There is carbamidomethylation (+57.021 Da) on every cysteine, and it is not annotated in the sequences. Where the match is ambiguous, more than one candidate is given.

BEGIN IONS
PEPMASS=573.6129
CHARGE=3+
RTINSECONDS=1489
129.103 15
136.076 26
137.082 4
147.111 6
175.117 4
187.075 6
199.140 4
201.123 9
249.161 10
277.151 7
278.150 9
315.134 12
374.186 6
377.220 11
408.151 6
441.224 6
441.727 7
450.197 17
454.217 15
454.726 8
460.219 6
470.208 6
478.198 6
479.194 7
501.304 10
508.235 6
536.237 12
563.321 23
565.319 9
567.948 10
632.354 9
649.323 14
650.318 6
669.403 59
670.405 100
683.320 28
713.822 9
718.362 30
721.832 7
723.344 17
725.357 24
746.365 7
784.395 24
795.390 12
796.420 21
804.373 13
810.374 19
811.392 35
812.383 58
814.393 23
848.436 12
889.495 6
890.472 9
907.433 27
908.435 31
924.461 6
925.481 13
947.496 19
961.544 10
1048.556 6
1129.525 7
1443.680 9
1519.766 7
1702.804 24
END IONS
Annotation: y1 147.11, y2 278.15, y3 377.22, y5 563.32, y6 723.34, y7 810.37, y8 907.43, y8^2+ 454.22, y12^2+ 721.83, b2 277.15, b5 649.32, b6 812.38, a2 249.16, Imm-Y 136.08, y8 M+1 908.44
Leading candidate: LYKEDYPSCSVVMK
Estimated confidence: strong
Runners-up: none
Modifications: only the fixed ones
Mass error: +6.6 ppm
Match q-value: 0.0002

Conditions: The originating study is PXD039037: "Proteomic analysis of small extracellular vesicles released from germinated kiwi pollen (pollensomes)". Source organism: Actinidia chinensis. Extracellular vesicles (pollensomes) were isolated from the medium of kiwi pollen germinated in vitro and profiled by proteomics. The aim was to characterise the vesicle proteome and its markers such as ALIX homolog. The sample: material: extracellular vesicles from pollen; treatment: germinated pollen; medium: germination medium (10% sucrose, boric acid, calcium nitrate). Proteolysis: trypsin. Mass spectrometer: TripleTOF 6600.